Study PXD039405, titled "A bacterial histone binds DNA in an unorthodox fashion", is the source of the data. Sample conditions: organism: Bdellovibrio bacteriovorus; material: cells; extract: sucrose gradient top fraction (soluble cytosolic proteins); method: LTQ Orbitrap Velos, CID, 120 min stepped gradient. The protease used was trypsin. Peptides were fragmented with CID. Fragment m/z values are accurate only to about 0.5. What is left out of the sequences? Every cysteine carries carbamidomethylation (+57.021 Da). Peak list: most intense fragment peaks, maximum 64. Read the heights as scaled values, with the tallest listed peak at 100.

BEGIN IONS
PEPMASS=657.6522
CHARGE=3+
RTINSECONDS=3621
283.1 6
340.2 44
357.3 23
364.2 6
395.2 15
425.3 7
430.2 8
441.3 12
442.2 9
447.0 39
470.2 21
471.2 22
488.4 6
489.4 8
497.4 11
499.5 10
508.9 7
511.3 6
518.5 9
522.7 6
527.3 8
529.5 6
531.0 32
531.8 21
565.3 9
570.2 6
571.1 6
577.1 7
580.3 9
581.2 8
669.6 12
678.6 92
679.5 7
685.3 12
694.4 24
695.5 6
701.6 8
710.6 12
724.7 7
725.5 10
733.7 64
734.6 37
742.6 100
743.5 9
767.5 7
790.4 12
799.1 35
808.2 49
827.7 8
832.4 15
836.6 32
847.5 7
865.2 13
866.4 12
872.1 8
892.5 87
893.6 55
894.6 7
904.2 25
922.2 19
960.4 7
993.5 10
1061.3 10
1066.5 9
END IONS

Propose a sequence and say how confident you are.
QGGGGMQSM(ox)QTPTSHLPIK
Chance of being right: 95%

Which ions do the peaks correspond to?
b4-NH3 (283.1); y3-NH3 or b5-NH3 (340.2); y3 (357.3); y4 (470.2); b6-NH3 (471.2); y9++ (497.4); y16+++ (577.1); y12++ (678.6); b8-H2O (685.3); y6 (694.4); y6 13C (695.5); y13++ (742.6); b16-H2O++ or y14-H2O++ (799.1); y14++ or b16++ (808.2); y15++ (836.6); b17-H2O++ (847.5); y16++ (865.2); y8 (892.5); y18++ (922.2); b10-H2O (960.4); y9 (993.5); b11-H2O (1061.3)

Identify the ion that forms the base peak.
m/z 742.6 is due to y13++, that is, the last 13 residues (QSMQTPTSHLPIK), charge 2+.

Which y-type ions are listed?
y3, y4, y6, y8, y9, y12, y13, y15, y16 and y18.

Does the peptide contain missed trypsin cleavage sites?
Count: 0.

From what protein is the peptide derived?
Protein translocase subunit SecY (secY, A0A150WFT2, Bdellovibrio bacteriovorus), residues 251 to 269.